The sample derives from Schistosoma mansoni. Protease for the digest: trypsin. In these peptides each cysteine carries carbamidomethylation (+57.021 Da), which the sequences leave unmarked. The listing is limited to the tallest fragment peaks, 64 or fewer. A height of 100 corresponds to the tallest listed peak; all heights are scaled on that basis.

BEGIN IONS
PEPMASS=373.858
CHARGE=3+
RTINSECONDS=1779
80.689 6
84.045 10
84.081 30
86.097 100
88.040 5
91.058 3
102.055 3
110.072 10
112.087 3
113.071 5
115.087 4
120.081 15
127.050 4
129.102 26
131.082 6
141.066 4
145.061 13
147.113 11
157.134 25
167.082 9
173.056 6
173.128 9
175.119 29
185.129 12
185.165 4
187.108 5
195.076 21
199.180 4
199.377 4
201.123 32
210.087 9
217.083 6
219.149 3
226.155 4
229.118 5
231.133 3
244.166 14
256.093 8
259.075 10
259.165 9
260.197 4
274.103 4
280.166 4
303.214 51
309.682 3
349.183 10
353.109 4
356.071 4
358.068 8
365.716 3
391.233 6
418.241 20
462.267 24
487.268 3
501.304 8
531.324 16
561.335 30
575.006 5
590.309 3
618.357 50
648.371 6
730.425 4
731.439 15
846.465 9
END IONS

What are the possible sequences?
1. N[Deamidated]GTDLSLDKR [probable, 95%]

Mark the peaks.
imm. K-NH3 (84.081) | imm. L/I (86.097) | a1 (88.040) | imm. R-NH3 (112.087) | a2 (145.061) | b2 (173.056) | internal LS-CO (173.128) | y1 (175.119) | internal LS (201.123) | internal TD (217.083) | internal DL (229.118) | b3-H2O (256.093) | b3 (274.103) | y2 (303.214) | y5²⁺ (309.682) | y3 (418.241) | y4 (531.324) | y5 (618.357) | y6 (731.439) | y7 (846.465)

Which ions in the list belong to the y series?
y1, y2, y3, y4, y5, y6 and y7.

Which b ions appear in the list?
b2 and b3.

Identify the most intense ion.
m/z 86.097 represents imm. L/I, namely the immonium ion of leucine or isoleucine.

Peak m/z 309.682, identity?
m/z 309.682 represents y5²⁺, namely the last 5 residues (SLDKR), charge 2+.